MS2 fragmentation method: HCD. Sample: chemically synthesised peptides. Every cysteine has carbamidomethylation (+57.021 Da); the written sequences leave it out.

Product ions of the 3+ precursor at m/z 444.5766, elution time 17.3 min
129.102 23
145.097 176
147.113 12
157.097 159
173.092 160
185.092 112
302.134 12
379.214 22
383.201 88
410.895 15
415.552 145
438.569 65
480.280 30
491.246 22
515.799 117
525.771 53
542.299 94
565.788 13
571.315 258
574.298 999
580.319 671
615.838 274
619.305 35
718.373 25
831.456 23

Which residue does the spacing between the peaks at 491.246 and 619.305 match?
With a residue mass of 128.059, glutamine (Q) matches the gap of 128.059.

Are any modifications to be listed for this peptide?
No reportable modification.

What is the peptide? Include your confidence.
1. TAEAKLVQNTEK 99%

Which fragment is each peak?
y1 147.113; y4 491.246; y5 619.305; y6 718.373; y7 831.456; y8²⁺ 480.280; y9²⁺ 515.799; y10²⁺ 580.319; y11²⁺ 615.838; y11³⁺ 410.895; b2 173.092; b3 302.134; y1-H2O 129.102; y10-H2O²⁺ 571.315; a2 145.097; prec-H2O³⁺ 438.569